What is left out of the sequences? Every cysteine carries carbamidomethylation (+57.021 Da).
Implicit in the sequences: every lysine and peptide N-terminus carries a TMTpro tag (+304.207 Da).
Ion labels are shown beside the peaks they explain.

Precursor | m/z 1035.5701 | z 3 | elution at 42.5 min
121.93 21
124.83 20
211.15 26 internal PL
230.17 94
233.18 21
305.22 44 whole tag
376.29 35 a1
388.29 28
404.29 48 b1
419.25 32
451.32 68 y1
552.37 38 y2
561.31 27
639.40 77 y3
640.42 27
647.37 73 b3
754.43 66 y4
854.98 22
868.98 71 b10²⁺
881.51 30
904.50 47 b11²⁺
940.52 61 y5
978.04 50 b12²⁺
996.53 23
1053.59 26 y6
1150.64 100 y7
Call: VQDQTGKENQAFPLWDSTK (99%)
Mass error: +4.0 ppm
Share of listed intensity explained: 71%
Cleavages seen: 11 of 18
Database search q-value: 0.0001
Protein match: DmX-like protein 1 (Dmxl1, Q6PNC0)
Order not fixed by the main ion series: Q2-D3, Q4-Q10

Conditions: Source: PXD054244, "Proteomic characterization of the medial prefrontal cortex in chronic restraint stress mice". Taxon: Mus musculus. The peptides come from proteins digested with trypsin. Run on Orbitrap Fusion Lumos.